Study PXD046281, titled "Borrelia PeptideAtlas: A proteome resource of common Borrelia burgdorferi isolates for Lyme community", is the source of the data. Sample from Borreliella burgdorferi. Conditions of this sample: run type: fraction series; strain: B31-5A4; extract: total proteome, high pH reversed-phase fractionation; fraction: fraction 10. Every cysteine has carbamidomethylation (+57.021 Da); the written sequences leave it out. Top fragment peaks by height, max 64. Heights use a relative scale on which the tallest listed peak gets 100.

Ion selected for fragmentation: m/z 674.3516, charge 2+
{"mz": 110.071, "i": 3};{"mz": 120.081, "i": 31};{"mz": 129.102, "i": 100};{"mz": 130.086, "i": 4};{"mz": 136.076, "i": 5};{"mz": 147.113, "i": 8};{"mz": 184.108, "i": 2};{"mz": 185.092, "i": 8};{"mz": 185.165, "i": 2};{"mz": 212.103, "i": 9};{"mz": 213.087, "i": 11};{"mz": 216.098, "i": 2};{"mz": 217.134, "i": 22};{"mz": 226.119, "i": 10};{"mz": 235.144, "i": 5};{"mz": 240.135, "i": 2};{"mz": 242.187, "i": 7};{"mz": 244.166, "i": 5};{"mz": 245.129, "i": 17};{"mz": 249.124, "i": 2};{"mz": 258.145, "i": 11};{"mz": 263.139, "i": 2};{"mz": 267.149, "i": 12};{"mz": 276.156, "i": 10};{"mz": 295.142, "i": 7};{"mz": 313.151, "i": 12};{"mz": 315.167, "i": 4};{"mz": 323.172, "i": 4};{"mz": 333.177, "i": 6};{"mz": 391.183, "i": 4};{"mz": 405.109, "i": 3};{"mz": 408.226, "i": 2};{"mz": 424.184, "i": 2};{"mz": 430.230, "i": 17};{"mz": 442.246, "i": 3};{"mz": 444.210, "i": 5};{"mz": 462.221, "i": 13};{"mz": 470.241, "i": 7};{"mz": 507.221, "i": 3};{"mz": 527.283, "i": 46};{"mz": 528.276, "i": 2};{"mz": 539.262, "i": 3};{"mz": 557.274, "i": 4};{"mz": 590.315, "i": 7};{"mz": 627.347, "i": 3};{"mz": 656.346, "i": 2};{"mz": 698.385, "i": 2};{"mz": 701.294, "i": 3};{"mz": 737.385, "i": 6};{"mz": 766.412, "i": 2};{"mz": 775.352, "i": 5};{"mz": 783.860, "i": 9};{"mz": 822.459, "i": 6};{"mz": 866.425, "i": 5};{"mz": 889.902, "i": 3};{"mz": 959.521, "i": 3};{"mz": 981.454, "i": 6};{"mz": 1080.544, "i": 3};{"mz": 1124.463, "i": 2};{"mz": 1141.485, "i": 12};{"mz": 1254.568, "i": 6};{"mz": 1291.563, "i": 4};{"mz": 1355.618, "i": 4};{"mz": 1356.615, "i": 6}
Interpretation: unassigned
Observed mass: 1346.689 Da